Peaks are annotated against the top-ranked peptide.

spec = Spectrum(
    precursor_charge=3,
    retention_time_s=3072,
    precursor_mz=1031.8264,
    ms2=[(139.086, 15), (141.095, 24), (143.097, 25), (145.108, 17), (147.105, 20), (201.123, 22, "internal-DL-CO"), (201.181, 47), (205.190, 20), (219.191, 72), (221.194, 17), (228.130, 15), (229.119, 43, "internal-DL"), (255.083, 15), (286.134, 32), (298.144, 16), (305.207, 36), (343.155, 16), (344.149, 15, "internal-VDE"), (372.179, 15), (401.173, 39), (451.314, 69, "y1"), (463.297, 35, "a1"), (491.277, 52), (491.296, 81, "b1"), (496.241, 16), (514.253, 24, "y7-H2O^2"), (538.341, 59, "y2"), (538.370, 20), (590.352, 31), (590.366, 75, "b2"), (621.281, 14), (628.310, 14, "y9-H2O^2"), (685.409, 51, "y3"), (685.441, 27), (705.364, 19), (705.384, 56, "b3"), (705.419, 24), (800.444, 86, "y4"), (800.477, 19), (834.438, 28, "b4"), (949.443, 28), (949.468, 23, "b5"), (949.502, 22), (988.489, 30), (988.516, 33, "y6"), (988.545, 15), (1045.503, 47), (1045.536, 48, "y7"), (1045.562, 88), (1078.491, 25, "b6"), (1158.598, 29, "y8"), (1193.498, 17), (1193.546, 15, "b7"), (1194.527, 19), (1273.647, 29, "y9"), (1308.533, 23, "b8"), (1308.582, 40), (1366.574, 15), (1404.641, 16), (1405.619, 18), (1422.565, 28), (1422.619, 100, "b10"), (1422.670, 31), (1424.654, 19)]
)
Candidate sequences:
- [iTRAQ8plex]-WVDEDEDDGGLGDLDLGGMDFSK[iTRAQ8plex], 99%
Mods: an iTRAQ 8-plex tag on the N-terminus and an iTRAQ 8-plex tag on K23
Matched intensity: 47%
Bond coverage: 17 of 22
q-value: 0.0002
Observed mass: 3092.457 Da
Order taken from the database: L11-L14, G18-M19

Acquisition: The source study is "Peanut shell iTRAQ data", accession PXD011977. Organism(s): Arachis hypogaea. Sample conditions: run type: fraction series; material: shell; extract: high-pH reversed-phase peptide fraction; itraq channels: mixed treatment conditions. Protease: trypsin. Spectra were acquired on TripleTOF 5600.